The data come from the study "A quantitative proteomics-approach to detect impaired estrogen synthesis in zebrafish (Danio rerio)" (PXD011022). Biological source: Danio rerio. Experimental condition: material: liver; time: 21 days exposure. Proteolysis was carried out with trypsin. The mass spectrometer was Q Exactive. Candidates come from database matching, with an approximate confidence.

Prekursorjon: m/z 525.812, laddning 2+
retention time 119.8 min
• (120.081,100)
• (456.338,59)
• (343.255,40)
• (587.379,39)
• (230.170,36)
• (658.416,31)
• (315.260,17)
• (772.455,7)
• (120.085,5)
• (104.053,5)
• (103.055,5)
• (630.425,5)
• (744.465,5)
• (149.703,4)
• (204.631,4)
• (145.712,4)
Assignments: 104.053 (imm. M), 120.081 (imm. F), 230.170 (tag ion), 315.260 (a1), 343.255 (b1), 456.338 (b2), 587.379 (b3), 630.425 (a4), 658.416 (b4), 744.465 (a5), 772.455 (b5)
Interpretation: (tmt)-ILMANFL
Certainty: 95%
Molecular formula: C47[13C]4H84N9[15N]O11S | Calculated mass: 1049.6146 Da | Protein: Glucose-6-phosphate isomerase (gpia, A0A8M1PDD1) | Position in protein: 423-429 | Taxon: Danio rerio | Observed mass: 1049.609 Da